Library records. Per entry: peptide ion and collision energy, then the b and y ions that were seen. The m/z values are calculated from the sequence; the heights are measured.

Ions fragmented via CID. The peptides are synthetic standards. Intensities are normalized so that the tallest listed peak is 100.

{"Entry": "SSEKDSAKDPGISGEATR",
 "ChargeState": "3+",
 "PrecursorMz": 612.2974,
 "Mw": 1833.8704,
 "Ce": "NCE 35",
 "peaks": {"175.071": [1.3, "b2"],"175.119": [1.3, "y1"],"267.138": [3.6, "y5^2+"],"274.122": [4.2, "b5^2+"],"276.167": [4.5, "y2"],"304.114": [3.8, "b3"],"310.654": [2.8, "y6^2+"],"317.638": [1.1, "b6^2+"],"347.204": [9.8, "y3"],"353.156": [0.8, "b7^2+"],"367.196": [2.5, "y7^2+"],"417.204": [5.4, "b8^2+"],"432.209": [5.7, "b4"],"444.233": [100.0, "y9^2+"],"474.717": [46.1, "b9^2+"],"476.246": [13.7, "y4"],"501.746": [18.2, "y10^2+"],"523.243": [16.5, "b10^2+"],"533.268": [46.6, "y5"],"547.236": [16.2, "b5"],"551.754": [9.3, "b11^2+"],"565.794": [8.6, "y11^2+"],"601.312": [10.9, "y12^2+"],"620.300": [79.9, "y6"],"634.268": [5.6, "b6"],"644.828": [21.4, "y13^2+"],"651.812": [16.9, "b13^2+"],"680.323": [3.0, "b14^2+"],"702.342": [23.2, "y14^2+"],"705.305": [16.7, "b7"],"733.384": [21.2, "y7"],"744.844": [4.5, "b15^2+"],"766.389": [11.9, "y15^2+"],"780.363": [6.4, "b16^2+"],"790.405": [20.5, "y8"],"830.887": [10.2, "b17^2+"],"830.910": [10.2, "y16^2+"],"833.400": [13.7, "b8"],"887.458": [50.9, "y9"],"948.427": [46.7, "b9"],"1002.485": [9.3, "y10"],"1045.480": [2.1, "b10"],"1102.501": [1.3, "b11"],"1130.580": [0.6, "y11"],"1215.585": [2.0, "b12"]}}

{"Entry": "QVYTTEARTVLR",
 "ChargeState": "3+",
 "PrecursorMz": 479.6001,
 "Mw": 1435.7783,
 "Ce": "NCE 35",
 "peaks": {"175.119": [1.3, "y1"],"228.134": [5.1, "b2"],"288.203": [9.6, "y2"],"322.714": [2.7, "y5^2+"],"358.232": [63.9, "y6^2+"],"387.271": [2.1, "y3"],"391.198": [1.8, "b3"],"422.754": [27.8, "y7^2+"],"473.277": [22.0, "y8^2+"],"475.241": [9.9, "b8^2+"],"488.319": [3.5, "y4"],"492.245": [0.5, "b4"],"523.801": [100.0, "y9^2+"],"525.764": [0.7, "b9^2+"],"575.299": [0.8, "b10^2+"],"593.293": [0.4, "b5"],"605.333": [83.8, "y10^2+"],"644.420": [0.8, "y5"],"654.867": [4.2, "y11^2+"],"715.457": [1.0, "y6"],"722.336": [1.5, "b6"],"793.373": [0.2, "b7"],"844.500": [0.2, "y7"],"945.548": [0.1, "y8"]}}

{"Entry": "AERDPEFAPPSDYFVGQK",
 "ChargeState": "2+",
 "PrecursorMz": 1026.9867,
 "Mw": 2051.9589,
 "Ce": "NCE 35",
 "peaks": {"332.193": [9.6, "y3"],"357.188": [3.1, "b3"],"431.261": [9.3, "y4"],"472.215": [32.4, "b4"],"507.238": [1.2, "b9^2+"],"520.756": [2.0, "y9^2+"],"555.764": [0.3, "b10^2+"],"569.268": [0.9, "b5"],"569.282": [0.9, "y10^2+"],"578.330": [6.2, "y5"],"599.280": [2.1, "b11^2+"],"678.335": [1.4, "y12^2+"],"698.310": [13.0, "b6"],"738.326": [5.5, "b13^2+"],"741.393": [28.5, "y6"],"811.860": [3.1, "b14^2+"],"845.379": [19.3, "b7"],"856.420": [6.2, "y7"],"916.416": [100.0, "b8"],"943.452": [6.3, "y8"],"953.934": [10.8, "b17^2+"],"991.468": [9.1, "y17^2+"],"1013.469": [3.6, "b9"],"1040.505": [4.6, "y9"],"1110.521": [1.7, "b10"],"1137.557": [60.1, "y10"],"1197.553": [0.5, "b11"],"1208.595": [11.9, "y11"],"1312.580": [25.0, "b12"],"1355.663": [4.7, "y12"],"1475.644": [4.0, "b13"],"1581.758": [11.3, "y14"],"1622.712": [2.7, "b14"],"1696.785": [1.1, "y15"],"1721.781": [3.0, "b15"],"1778.802": [0.4, "b16"]}}

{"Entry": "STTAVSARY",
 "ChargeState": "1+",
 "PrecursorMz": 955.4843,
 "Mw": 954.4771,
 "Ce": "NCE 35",
 "peaks": {"290.135": [1.1, "b3"],"338.182": [3.8, "y2"],"361.172": [9.2, "b4"],"409.219": [5.7, "y3"],"460.240": [12.3, "b5"],"496.251": [8.8, "y4"],"547.272": [5.4, "b6"],"595.320": [5.9, "y5"],"618.309": [3.4, "b7"],"666.357": [11.7, "y6"],"767.405": [9.0, "y7"],"774.410": [100.0, "b8"],"868.452": [3.1, "y8"]}}

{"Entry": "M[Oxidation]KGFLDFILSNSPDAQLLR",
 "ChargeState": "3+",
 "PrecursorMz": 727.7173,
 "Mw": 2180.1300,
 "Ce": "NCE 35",
 "peaks": {"265.176": [0.1, "y4^2+"],"276.138": [1.5, "b2"],"288.203": [5.2, "y2"],"297.159": [0.3, "b5^2+"],"333.159": [0.4, "b3"],"358.208": [0.1, "y6^2+"],"401.287": [8.3, "y3"],"428.207": [2.6, "b7^2+"],"450.251": [8.0, "y8^2+"],"480.228": [1.3, "b4"],"484.749": [14.2, "b8^2+"],"507.272": [2.7, "y9^2+"],"529.346": [8.1, "y4"],"541.291": [42.0, "b9^2+"],"550.788": [5.9, "y10^2+"],"584.807": [15.9, "b10^2+"],"593.312": [4.1, "b5"],"600.383": [8.8, "y5"],"607.330": [9.1, "y11^2+"],"641.829": [24.0, "b11^2+"],"663.872": [4.1, "y12^2+"],"685.345": [54.2, "b12^2+"],"708.339": [6.1, "b6"],"737.407": [1.6, "y13^2+"],"791.385": [2.5, "b14^2+"],"794.920": [1.4, "y14^2+"],"812.462": [100.0, "y7"],"826.903": [7.1, "b15^2+"],"851.462": [1.0, "y15^2+"],"855.407": [13.0, "b7"],"899.495": [31.4, "y8"],"953.507": [0.9, "y17^2+"],"968.491": [32.5, "b8"],"1013.537": [19.5, "y9"],"1017.555": [0.7, "y18^2+"],"1081.575": [14.3, "b9"],"1100.569": [18.5, "y10"],"1168.607": [5.8, "b10"],"1213.654": [4.1, "y11"],"1282.650": [7.1, "b11"],"1326.738": [0.3, "y12"],"1369.682": [4.4, "b12"],"1466.735": [0.1, "b13"],"1581.762": [0.1, "b14"]}}

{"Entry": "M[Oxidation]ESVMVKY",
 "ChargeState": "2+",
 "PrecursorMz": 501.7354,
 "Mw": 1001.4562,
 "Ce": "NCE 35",
 "peaks": {"182.081": [68.5, "y1"],"270.646": [1.3, "y4^2+"],"277.085": [30.0, "b2"],"310.176": [100.0, "y2"],"320.180": [2.6, "y5^2+"],"364.117": [11.1, "b3"],"409.245": [33.3, "y3"],"411.198": [36.7, "b7^2+"],"428.218": [4.2, "y7^2+"],"463.186": [9.1, "b4"],"540.285": [32.6, "y4"],"594.226": [18.0, "b5"],"639.353": [17.8, "y5"],"693.295": [78.2, "b6"],"726.385": [51.9, "y6"],"821.390": [66.6, "b7"],"855.428": [7.2, "y7"]}}

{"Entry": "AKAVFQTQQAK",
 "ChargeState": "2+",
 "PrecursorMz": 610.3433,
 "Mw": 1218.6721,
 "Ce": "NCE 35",
 "peaks": {"200.139": [13.7, "b2"],"218.150": [3.2, "y2"],"259.160": [0.2, "b5^2+"],"271.176": [6.6, "b3"],"346.208": [3.8, "y3"],"352.190": [1.3, "y6^2+"],"370.245": [17.7, "b4"],"425.725": [1.3, "y7^2+"],"437.743": [0.2, "b8^2+"],"474.267": [11.9, "y4"],"475.259": [2.0, "y8^2+"],"501.772": [1.1, "b9^2+"],"510.777": [0.5, "y9^2+"],"517.313": [11.6, "b5"],"537.291": [0.7, "b10^2+"],"575.315": [39.1, "y5"],"645.372": [7.4, "b6"],"703.373": [28.1, "y6"],"746.420": [4.8, "b7"],"850.442": [100.0, "y7"],"874.478": [5.9, "b8"],"949.510": [40.3, "y8"],"1002.537": [8.8, "b9"],"1020.547": [83.8, "y9"],"1073.574": [12.6, "b10"],"1148.642": [0.1, "y10"]}}

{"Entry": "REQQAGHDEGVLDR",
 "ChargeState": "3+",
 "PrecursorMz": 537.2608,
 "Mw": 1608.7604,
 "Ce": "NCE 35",
 "peaks": {"175.119": [18.1, "y1"],"207.608": [0.5, "b3^2+"],"271.638": [1.3, "b4^2+"],"280.164": [0.1, "y5^2+"],"286.151": [3.3, "b2"],"290.146": [2.6, "y2"],"307.156": [1.5, "b5^2+"],"335.667": [0.3, "b6^2+"],"344.685": [0.3, "y6^2+"],"402.198": [0.4, "y7^2+"],"403.230": [15.5, "y3"],"404.196": [41.7, "b7^2+"],"414.210": [6.9, "b3"],"461.710": [100.0, "b8^2+"],"470.728": [39.6, "y8^2+"],"499.239": [9.0, "y9^2+"],"502.298": [7.0, "y4"],"526.231": [57.7, "b9^2+"],"542.268": [11.7, "b4"],"554.742": [30.8, "b10^2+"],"559.320": [47.7, "y5"],"598.786": [1.0, "y11^2+"],"604.276": [19.4, "b11^2+"],"613.305": [23.1, "b5"],"660.818": [10.7, "b12^2+"],"662.816": [1.2, "y12^2+"],"670.327": [74.8, "b6"],"688.362": [49.7, "y6"],"718.332": [84.5, "b13^2+"],"727.337": [7.0, "y13^2+"],"803.389": [74.5, "y7"],"807.386": [6.7, "b7"],"922.413": [3.1, "b8"],"940.448": [3.8, "y8"],"997.470": [4.7, "y9"],"1051.455": [0.7, "b9"],"1068.507": [1.5, "y10"],"1108.477": [0.4, "b10"],"1196.565": [0.2, "y11"],"1207.545": [0.2, "b11"]}}

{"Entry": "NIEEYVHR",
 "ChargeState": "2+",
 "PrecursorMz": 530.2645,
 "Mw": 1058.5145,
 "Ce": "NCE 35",
 "peaks": {"175.119": [5.3, "y1"],"228.134": [16.2, "b2"],"287.658": [0.3, "y4^2+"],"312.178": [10.3, "y2"],"352.180": [0.5, "y5^2+"],"357.177": [7.6, "b3"],"411.246": [9.3, "y3"],"416.701": [11.7, "y6^2+"],"443.209": [1.3, "b7^2+"],"473.243": [11.4, "y7^2+"],"486.219": [8.0, "b4"],"574.310": [17.2, "y4"],"649.283": [2.7, "b5"],"703.352": [25.6, "y5"],"748.351": [2.9, "b6"],"832.395": [100.0, "y6"],"885.410": [7.3, "b7"],"945.479": [0.5, "y7"]}}